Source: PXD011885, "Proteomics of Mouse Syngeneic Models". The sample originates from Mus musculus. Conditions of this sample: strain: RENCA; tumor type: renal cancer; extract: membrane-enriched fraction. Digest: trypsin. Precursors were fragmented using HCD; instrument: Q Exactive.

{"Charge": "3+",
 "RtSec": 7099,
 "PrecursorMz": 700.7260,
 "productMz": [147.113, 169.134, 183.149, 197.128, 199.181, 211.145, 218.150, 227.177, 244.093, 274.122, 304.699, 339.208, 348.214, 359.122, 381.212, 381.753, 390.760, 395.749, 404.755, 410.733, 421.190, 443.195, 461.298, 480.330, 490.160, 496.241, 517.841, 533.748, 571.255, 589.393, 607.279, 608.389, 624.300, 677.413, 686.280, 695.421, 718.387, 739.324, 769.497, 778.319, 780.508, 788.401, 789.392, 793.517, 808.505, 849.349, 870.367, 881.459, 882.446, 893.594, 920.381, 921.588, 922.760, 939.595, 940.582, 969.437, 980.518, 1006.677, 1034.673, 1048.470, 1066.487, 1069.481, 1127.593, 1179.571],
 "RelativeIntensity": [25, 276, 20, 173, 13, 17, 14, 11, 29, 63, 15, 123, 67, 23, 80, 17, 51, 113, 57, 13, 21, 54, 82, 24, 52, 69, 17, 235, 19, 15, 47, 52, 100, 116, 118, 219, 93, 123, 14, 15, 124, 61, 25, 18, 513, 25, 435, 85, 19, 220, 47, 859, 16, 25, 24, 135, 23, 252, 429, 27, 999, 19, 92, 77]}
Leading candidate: RPILQSLLLPVMDQDYAK
Estimated confidence: 99%
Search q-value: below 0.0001; Organism: Mus musculus; Measured neutral mass: 2099.156 Da; Stretches of unproven order: R1-L4
Assignments: y1 = 147.11, y2 = 218.15, y3 = 381.21, y4 = 496.24, y5 = 624.30, y6 = 739.32, y7 = 870.37, y8 = 969.44, y9 = 1066.49, y9(2+) = 533.75, y10 = 1179.57, b4 = 480.33, b5 = 608.39, b5(2+) = 304.70, b6 = 695.42, b6(2+) = 348.21, b7 = 808.51, b7(2+) = 404.76, b8 = 921.59, b8(2+) = 461.30, b9 = 1034.67, b9(2+) = 517.84, y5-17 = 607.28, y9-18 = 1048.47, b6-18 = 677.41, b6-18(2+) = 339.21, b7-18(2+) = 395.75, a7 = 780.51, a8 = 893.59, a9 = 1006.68, internal PV-28 = 169.13, internal PI-28 = 183.15, internal PV = 197.13, internal IL-28 = 199.18, internal PI = 211.15, internal IL = 227.18, internal DQ = 244.09, internal DQD = 359.12, internal PVMD = 443.20, internal MDQD = 490.16, internal PVMDQ = 571.26, internal PVMDQD = 686.28